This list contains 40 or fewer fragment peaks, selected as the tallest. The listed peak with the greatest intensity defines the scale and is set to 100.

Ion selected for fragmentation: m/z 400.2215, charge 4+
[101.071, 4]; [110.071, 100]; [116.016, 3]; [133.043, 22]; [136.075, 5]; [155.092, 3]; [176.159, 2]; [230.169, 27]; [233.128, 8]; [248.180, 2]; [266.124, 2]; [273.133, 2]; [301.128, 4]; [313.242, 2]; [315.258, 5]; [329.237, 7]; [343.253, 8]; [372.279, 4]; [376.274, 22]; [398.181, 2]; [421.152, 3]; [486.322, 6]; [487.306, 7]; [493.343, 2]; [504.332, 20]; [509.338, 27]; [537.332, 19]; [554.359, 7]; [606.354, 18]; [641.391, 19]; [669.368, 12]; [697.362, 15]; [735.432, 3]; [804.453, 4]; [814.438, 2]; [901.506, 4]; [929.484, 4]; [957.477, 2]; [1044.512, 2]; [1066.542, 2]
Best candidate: [TMT6plex]-IGHC[Carbamidomethyl]PYHQK[TMT6plex]
Confidence: firm, 99%
Formula: C66[13C]8H114N18[15N]2O17S
Error: -2.0 ppm
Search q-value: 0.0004
Protein match: Uncharacterized protein (NEMVEDRAFT_v1g239906, A7RQ40)
Residues: 158-166
Order not fixed by the main ion series: G2-H3
Ions assigned: 101.071 immonium Q; 110.071 immonium H; 133.043 immonium C(cam); 136.075 immonium Y; 230.169 whole tag; 266.124 int(HQ); 273.133 int(YH-CO); 301.128 int(YH); 315.258 a1; 343.253 b1; 372.279 a2; 376.274 y1; 398.181 int(PYH); 421.152 int(C[Carbamidomethyl]PY); 486.322 y2-H2O; 487.306 y2-NH3; 504.332 y2; 509.338 a3; 537.332 b3; 641.391 y3; 669.368 a4; 697.362 b4; 804.453 y4; 901.506 y5; 929.484 a6; 957.477 b6; 1044.512 y6-NH3

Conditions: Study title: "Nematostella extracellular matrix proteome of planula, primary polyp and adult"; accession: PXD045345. Sample source (organism): Nematostella vectensis. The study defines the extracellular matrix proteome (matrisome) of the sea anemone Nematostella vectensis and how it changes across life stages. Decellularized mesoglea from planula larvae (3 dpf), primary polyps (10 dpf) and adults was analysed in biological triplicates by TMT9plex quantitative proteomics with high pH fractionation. The enzyme used for digestion was trypsin. Instrument = Q Exactive.